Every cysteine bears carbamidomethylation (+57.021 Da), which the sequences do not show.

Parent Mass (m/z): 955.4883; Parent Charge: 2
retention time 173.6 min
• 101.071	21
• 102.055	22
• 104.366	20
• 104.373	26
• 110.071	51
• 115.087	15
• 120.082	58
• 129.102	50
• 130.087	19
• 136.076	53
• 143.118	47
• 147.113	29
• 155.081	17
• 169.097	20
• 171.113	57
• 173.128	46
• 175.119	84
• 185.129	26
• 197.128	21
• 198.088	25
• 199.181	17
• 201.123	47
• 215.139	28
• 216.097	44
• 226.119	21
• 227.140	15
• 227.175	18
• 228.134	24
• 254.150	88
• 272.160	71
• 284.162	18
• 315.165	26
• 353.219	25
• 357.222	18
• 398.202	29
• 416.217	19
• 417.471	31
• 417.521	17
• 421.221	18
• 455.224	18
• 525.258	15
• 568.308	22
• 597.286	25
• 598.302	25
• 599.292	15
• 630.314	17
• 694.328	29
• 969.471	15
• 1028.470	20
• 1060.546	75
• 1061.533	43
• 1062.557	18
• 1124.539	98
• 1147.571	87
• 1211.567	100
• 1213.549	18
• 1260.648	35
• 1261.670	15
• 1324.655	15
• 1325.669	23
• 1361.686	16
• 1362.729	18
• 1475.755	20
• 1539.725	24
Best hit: GITVNTISPGYIGTDM[+15.9949]VR [firm, 99%]
Monoisotopic mass: 1908.9615 Da | Error: +0.3 ppm | Matched intensity: 48% | Bond coverage: 7 of 17 | From protein: Acetoacetyl-CoA reductase (phbB, A0ABR4RDS3) | Species: Bordetella bronchiseptica | Order not shown by the fragments: G1-I2, V4-T6, P9-D15, M16-V17
Fragment assignments: 1211.567 y11 | 1124.539 y10 | 254.150 b3-H2O | 1147.571 y11-CH4SO | 175.119 y1 | 1060.546 y10-CH4SO | 272.160 b3 | 171.113 b2 | 136.076 imm(Y) | 143.118 a2 | 1260.648 y12-CH4SO | 315.165 TVN internal | 597.286 y11-H2O²⁺ | 353.219 b4-H2O | 1325.669 y12 M+1 | 568.308 b6-H2O | 1475.755 y14-CH4SO | 416.217 TVNT internal | 421.221 y3 | 357.222 y3-CH4SO | 1324.655 y12

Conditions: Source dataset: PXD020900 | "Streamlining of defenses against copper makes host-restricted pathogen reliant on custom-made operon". The sample material stems from Bordetella bronchiseptica. French press lysis; ultracentrifugation into soluble and insoluble fractions; short SDS-PAGE stacking, one gel slice per sample, in-gel trypsin digestion; nanoLC C18 500 mm, 170 min gradient; Q Exactive HCD top-15 DDA. The sample: material: cells; medium: Stainer-Scholte medium. The proteins had been digested by trypsin. Spectrometer: Q Exactive.